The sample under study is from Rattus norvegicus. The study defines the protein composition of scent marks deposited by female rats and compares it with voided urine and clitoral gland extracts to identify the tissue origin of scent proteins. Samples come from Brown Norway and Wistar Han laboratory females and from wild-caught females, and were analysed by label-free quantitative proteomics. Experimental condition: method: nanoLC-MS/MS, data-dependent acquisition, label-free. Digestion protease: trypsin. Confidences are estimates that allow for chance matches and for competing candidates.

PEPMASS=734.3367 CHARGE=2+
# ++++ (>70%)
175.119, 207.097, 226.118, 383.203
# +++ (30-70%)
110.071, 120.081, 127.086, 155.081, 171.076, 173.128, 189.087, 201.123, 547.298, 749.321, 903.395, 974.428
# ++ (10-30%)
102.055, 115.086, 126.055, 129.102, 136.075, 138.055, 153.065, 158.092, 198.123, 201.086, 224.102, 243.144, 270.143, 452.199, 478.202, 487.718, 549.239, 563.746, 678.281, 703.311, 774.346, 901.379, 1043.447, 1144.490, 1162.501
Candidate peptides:
1. GPAPDHQAEASTVTS, 99%
Molecular formula: C60H94N18O25 | Mass error: -3.3 ppm | Matched intensity: 60% | Precursor neutral mass: 1466.659 Da | Residues whose order the peaks leave open: G1-P2, P4-Q7, S11-T12, T14-S15
Peaks accounted for:
* 207.097 = y(2)
* 226.118 = b(3)
* 155.081 = b(2)
* 201.123 = int TV
* 189.087 = y(2)-H2O
* 173.128 = int TV-CO
* 110.071 = H immonium
* 903.395 = b(9)
* 127.086 = a(2)
* 974.428 = b(10)
* 678.281 = int PDHQAE
* 1144.490 = b(12)-H2O
* 452.199 = b(9)++
* 774.346 = b(8)
* 1162.501 = b(12)
* 487.718 = b(10)++
* 198.123 = a(3)
* 102.055 = E immonium
* 478.202 = int PDHQ
* 1043.447 = b(11)-H2O
* 549.239 = int PDHQA
* 703.311 = b(7)
* 201.086 = int AE